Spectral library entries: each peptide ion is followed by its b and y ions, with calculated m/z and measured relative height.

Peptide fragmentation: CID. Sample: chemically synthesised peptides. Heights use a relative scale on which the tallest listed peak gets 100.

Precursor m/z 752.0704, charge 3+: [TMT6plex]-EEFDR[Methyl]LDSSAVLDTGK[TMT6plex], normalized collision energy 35
• 359.213 | 5 <b1>
• 376.276 | 5 <y1>
• 433.297 | 13 <y2>
• 460.737 | 5 <b5^2>
• 488.255 | 8 <b2>
• 517.279 | 2 <b6^2>
• 534.345 | 56 <y3>
• 574.793 | 64 <b7^2>
• 618.309 | 4 <b8^2>
• 635.324 | 6 <b3>
• 649.372 | 31 <y4>
• 661.825 | 8 <b9^2>
• 697.344 | 41 <b10^2>
• 762.456 | 18 <y5>
• 803.420 | 26 <b12^2>
• 861.524 | 100 <y6>
• 883.978 | 8 <y14^2>
• 911.457 | 9 <b14^2>
• 932.561 | 4 <y7>
• 939.968 | 4 <b15^2>
• 948.499 | 7 <y15^2>
• 1019.593 | 4 <y8>
• 1033.552 | 1 <b6>
• 1106.625 | 27 <y9>
• 1148.578 | 3 <b7>
• 1221.652 | 2 <y10>
• 1334.736 | 1 <y11>
• 1393.680 | 2 <b10>
• 1492.748 | 2 <b11>
• 1605.832 | 1 <b12>
• 1720.859 | 1 <b13>

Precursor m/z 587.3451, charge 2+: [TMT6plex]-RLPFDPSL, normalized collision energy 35
• 316.187 | 3 <y3>
• 429.755 | 100 <b5^2>
• 521.798 | 1 <b7^2>
• 578.282 | 1 <y5>
• 858.503 | 6 <b5>

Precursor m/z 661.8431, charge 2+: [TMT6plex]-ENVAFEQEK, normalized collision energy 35
• 276.155 | 11 <y2>
• 359.213 | 14 <b1>
• 376.185 | 11 <y6^2>
• 404.214 | 13 <y3>
• 473.256 | 12 <b2>
• 533.257 | 15 <y4>
• 572.324 | 25 <b3>
• 643.361 | 100 <b4>
• 680.325 | 12 <y5>
• 751.362 | 9 <y6>
• 790.430 | 59 <b5>
• 850.430 | 4 <y7>
• 919.472 | 79 <b6>
• 964.473 | 11 <y8>
• 1047.531 | 43 <b7>
• 1176.573 | 43 <b8>

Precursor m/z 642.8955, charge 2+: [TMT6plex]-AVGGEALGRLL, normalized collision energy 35
• 245.186 | 3 <y2>
• 301.207 | 36 <b1>
• 386.240 | 1 <y7^2>
• 400.276 | 24 <b2>
• 401.287 | 3 <y3>
• 457.297 | 11 <b3>
• 458.309 | 7 <y4>
• 514.319 | 13 <b4>
• 520.806 | 100 <b9^2>
• 571.393 | 6 <y5>
• 577.348 | 24 <b10^2>
• 714.398 | 41 <b6>
• 771.472 | 2 <y7>
• 827.482 | 26 <b7>
• 828.494 | 12 <y8>
• 884.504 | 12 <b8>
• 885.515 | 63 <y9>
• 984.584 | 54 <y10>

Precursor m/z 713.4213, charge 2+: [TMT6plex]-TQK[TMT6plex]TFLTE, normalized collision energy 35
• 249.108 | 2 <y2>
• 331.218 | 4 <b1>
• 459.276 | 19 <b2>
• 532.829 | 72 <b5^2>
• 548.316 | 3 <y7^2>
• 589.371 | 100 <b6^2>
• 639.895 | 66 <b7^2>
• 816.534 | 3 <b3>
• 917.582 | 2 <b4>
• 967.566 | 4 <y6>
• 1064.651 | 2 <b5>
• 1095.625 | 5 <y7>
• 1177.734 | 3 <b6>

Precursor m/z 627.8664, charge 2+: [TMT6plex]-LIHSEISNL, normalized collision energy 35
• 246.145 | 2 <y2>
• 333.177 | 3 <y3>
• 340.718 | 1 <b4^2>
• 343.254 | 3 <b1>
• 405.240 | 23 <b5^2>
• 446.261 | 3 <y4>
• 456.338 | 4 <b2>
• 461.782 | 26 <b6^2>
• 505.298 | 18 <b7^2>
• 562.319 | 100 <b8^2>
• 593.397 | 8 <b3>
• 662.336 | 2 <y6>
• 680.429 | 3 <b4>
• 799.394 | 2 <y7>
• 809.472 | 9 <b5>
• 922.556 | 14 <b6>
• 1009.588 | 4 <b7>

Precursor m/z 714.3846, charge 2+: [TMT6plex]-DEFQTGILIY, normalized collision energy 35
• 295.165 | 18 <y2>
• 408.249 | 27 <y3>
• 679.403 | 9 <y6>
• 749.367 | 18 <b4>
• 907.436 | 9 <b6>
• 1020.520 | 100 <b7>
• 1133.604 | 64 <b8>

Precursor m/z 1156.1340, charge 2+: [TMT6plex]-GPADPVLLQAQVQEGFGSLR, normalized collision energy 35
• 455.282 | 4 <b3>
• 570.308 | 76 <b4>
• 636.346 | 7 <y6>
• 765.389 | 3 <y7>
• 766.430 | 5 <b6>
• 879.514 | 6 <b7>
• 893.448 | 4 <y8>
• 992.516 | 9 <y9>
• 1013.042 | 1 <y19^2>
• 1120.575 | 9 <y10>
• 1191.612 | 8 <y11>
• 1319.670 | 10 <y12>
• 1418.820 | 3 <b12>
• 1432.754 | 7 <y13>
• 1545.838 | 8 <y14>
• 1546.879 | 6 <b13>
• 1675.922 | 5 <b14>
• 1741.960 | 100 <y16>
• 1856.986 | 2 <y17>

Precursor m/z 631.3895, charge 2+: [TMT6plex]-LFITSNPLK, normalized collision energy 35
• 260.197 | 3 <y2>
• 330.190 | 1 <y6^2>
• 343.254 | 12 <b1>
• 357.250 | 32 <y3>
• 386.732 | 4 <y7^2>
• 460.266 | 2 <y8^2>
• 471.293 | 7 <y4>
• 490.323 | 15 <b2>
• 558.325 | 8 <y5>
• 603.407 | 44 <b3>
• 659.372 | 7 <y6>
• 704.454 | 21 <b4>
• 772.456 | 5 <y7>
• 791.486 | 14 <b5>
• 905.529 | 100 <b6>
• 919.525 | 14 <y8>
• 1002.582 | 4 <b7>
• 1115.666 | 19 <b8>

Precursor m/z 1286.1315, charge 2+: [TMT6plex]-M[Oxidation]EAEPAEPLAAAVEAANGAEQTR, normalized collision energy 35
• 706.328 | 29 <b4>
• 775.369 | 7 <y7>
• 846.406 | 7 <y8>
• 917.444 | 29 <y9>
• 1003.460 | 29 <b7>
• 1046.486 | 14 <y10>
• 1145.555 | 14 <y11>
• 1216.592 | 14 <y12>
• 1355.671 | 7 <b11>
• 1358.666 | 14 <y14>
• 1525.777 | 7 <b13>
• 1568.803 | 86 <y16>
• 1654.820 | 7 <b14>
• 1697.845 | 14 <y17>
• 1865.935 | 100 <y19>
• 1994.978 | 7 <y20>

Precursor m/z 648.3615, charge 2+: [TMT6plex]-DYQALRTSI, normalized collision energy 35
• 219.134 | 4 <y2>
• 320.182 | 3 <y3>
• 345.197 | 70 <b1>
• 476.283 | 12 <y4>
• 488.774 | 94 <b6^2>
• 508.260 | 22 <b2>
• 539.298 | 22 <b7^2>
• 582.814 | 42 <b8^2>
• 589.367 | 11 <y5>
• 636.319 | 34 <b3>
• 660.404 | 15 <y6>
• 707.356 | 64 <b4>
• 788.462 | 18 <y7>
• 820.440 | 47 <b5>
• 951.526 | 100 <y8>
• 976.541 | 1 <b6>

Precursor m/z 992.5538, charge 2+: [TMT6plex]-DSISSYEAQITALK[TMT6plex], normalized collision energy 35
• 345.197 | 30 <b1>
• 376.276 | 61 <y1>
• 432.229 | 39 <b2>
• 487.316 | 1 <y7^2>
• 489.360 | 48 <y2>
• 545.313 | 45 <b3>
• 560.397 | 45 <y3>
• 632.345 | 37 <b4>
• 633.369 | 6 <y9^2>
• 661.445 | 100 <y4>
• 676.885 | 4 <y10^2>
• 719.377 | 42 <b5>
• 720.401 | 7 <y11^2>
• 774.529 | 59 <y5>
• 882.441 | 41 <b6>
• 902.587 | 40 <y6>
• 973.624 | 83 <y7>
• 1011.483 | 84 <b7>
• 1082.520 | 51 <b8>
• 1102.667 | 51 <y8>
• 1210.579 | 80 <b9>
• 1265.730 | 39 <y9>
• 1323.663 | 68 <b10>
• 1352.762 | 42 <y10>
• 1424.711 | 34 <b11>
• 1439.794 | 76 <y11>
• 1495.748 | 26 <b12>
• 1552.878 | 13 <y12>
• 1608.832 | 49 <b13>
• 1639.910 | 37 <y13>

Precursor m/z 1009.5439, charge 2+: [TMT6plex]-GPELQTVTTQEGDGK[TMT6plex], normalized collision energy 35
• 287.192 | 2 <b1>
• 376.276 | 4 <y1>
• 384.244 | 1 <b2>
• 433.297 | 100 <y2>
• 513.287 | 31 <b3>
• 548.324 | 3 <y3>
• 605.346 | 26 <y4>
• 626.371 | 21 <b4>
• 734.388 | 14 <y5>
• 753.404 | 2 <y12^2>
• 754.430 | 36 <b5>
• 855.477 | 26 <b6>
• 862.447 | 10 <y6>
• 866.452 | 2 <y14^2>
• 954.546 | 35 <b7>
• 963.494 | 23 <y7>
• 1055.593 | 12 <b8>
• 1064.542 | 54 <y8>
• 1156.641 | 8 <b9>
• 1163.611 | 19 <y9>
• 1264.658 | 28 <y10>
• 1284.700 | 10 <b10>
• 1392.717 | 14 <y11>
• 1413.742 | 23 <b11>
• 1470.764 | 4 <b12>
• 1505.801 | 16 <y12>
• 1585.791 | 90 <b13>
• 1642.812 | 4 <b14>
• 1731.896 | 6 <y14>